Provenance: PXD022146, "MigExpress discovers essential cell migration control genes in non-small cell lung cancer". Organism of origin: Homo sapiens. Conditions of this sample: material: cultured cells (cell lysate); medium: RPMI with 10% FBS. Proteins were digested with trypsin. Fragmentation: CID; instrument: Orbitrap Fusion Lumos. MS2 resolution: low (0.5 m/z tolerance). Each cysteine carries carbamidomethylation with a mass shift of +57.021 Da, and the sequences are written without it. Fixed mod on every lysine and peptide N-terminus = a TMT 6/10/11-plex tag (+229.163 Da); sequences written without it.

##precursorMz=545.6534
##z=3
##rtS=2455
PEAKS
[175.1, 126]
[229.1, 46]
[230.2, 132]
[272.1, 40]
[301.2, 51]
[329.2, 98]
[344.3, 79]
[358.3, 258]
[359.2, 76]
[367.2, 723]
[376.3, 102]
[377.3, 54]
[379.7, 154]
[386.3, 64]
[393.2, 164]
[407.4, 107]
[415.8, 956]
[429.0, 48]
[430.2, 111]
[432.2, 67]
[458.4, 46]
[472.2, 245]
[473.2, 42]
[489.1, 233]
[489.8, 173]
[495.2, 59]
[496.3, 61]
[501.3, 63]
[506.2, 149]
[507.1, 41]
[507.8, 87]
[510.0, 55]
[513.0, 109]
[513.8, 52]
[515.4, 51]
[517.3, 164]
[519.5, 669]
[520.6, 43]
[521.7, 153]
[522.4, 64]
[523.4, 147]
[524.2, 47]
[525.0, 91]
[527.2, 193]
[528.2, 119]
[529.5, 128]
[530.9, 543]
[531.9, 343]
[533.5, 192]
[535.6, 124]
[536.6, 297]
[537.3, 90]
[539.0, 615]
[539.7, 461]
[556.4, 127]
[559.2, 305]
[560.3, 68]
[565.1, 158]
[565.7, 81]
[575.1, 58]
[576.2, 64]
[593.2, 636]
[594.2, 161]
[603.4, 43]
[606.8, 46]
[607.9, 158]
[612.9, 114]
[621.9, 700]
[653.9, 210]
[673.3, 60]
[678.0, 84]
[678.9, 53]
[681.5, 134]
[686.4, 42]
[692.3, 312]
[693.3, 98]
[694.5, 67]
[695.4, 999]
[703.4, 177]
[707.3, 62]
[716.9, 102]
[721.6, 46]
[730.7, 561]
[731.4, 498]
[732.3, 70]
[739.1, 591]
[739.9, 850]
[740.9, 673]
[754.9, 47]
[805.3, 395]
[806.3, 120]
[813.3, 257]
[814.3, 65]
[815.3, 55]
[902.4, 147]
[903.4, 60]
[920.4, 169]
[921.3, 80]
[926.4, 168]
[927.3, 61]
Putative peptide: VTERDLVSLFAR
Estimated probability: 99%
Other possibilities: none close
Mods: only the fixed ones
Chemical formula: C70[13C]4H124N19[15N]O21
Mass error: +1.8 ppm
Cleavages seen: 11 of 11
Species: Homo sapiens
Precursor neutral mass: 1633.938 Da
Stretches of unproven order: none
What each peak is: 175.1 [y1] | 301.2 [a1] | 329.2 [b1] | 358.3 [b4 2+] | 393.2 [y3] | 415.8 [b5 2+] | 430.2 [b2] | 472.2 [b6 2+] | 506.2 [y4] | 507.1 [y4 M+1] | 521.7 [b7 2+] | 539.0 [y9 2+] | 556.4 [b8-H2O 2+] | 559.2 [b3] | 560.3 [b3 M+1] | 565.1 [b8 2+] | 576.2 [y5-NH3] | 593.2 [y5] | 594.2 [y5 M+1] | 603.4 [y10 2+] | 612.9 [b9-H2O 2+] | 621.9 [b9 2+] | 653.9 [y11 2+] | 692.3 [y6] | 693.3 [y6 M+1] | 695.4 [b10 2+] | 730.7 [b11 2+] | 805.3 [y7] | 806.3 [y7 M+1] | 813.3 [b5-NH3] | 814.3 [b5-NH3 M+1] | 920.4 [y8] | 921.3 [y8 M+1]